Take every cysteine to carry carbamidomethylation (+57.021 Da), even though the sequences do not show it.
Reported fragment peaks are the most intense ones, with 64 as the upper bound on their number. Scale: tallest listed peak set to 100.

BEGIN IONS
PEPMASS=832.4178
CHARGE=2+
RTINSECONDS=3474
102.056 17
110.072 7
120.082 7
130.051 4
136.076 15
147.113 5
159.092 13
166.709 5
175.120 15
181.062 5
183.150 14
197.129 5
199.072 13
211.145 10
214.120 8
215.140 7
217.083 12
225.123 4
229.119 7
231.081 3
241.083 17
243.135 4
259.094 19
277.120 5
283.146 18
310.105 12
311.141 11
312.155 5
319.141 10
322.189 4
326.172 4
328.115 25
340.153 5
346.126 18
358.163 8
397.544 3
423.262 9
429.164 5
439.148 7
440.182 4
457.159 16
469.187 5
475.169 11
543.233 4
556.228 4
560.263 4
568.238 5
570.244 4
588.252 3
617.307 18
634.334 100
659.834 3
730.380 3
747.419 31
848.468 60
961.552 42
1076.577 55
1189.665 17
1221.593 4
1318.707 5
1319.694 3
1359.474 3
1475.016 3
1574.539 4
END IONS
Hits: {"ESEELDLTLPTNFR": "99%"}
PTMs: none; Calculated mass: 1662.8101 Da; Precursor mass error: +6.6 ppm
Peak identities: 175.120: y1 | 322.189: y2 | 634.334: y5 | 747.419: y6 | 848.468: y7 | 961.552: y8 | 1076.577: y9 | 1189.665: y10 | 1318.707: y11 | 217.083: b2 | 346.126: b3 | 475.169: b4 | 588.252: b5 | 617.307: y5-NH3 | 199.072: b2-H2O | 328.115: b3-H2O | 457.159: b4-H2O | 570.244: b5-H2O | 102.056: a1 | 560.263: a5 | 183.150: int LP-CO | 197.129: int LT-H2O | 211.145: int LP | 215.140: int LT | 225.123: int EL-H2O | 229.119: int LD | 241.083: int EE-H2O | 243.135: int EL | 259.094: int EE | 340.153: int ELD-H2O | 358.163: int ELD | 120.082: imm. F

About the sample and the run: Organism of origin: Homo sapiens. Conditions of this sample: clinical group: histologically normal; time: adult; material: liver; extract: basic reversed-phase peptide fractionation; method: basic reversed-phase fractionation, LTQ Orbitrap Velos; fraction: 04. Fragmentation technique: HCD.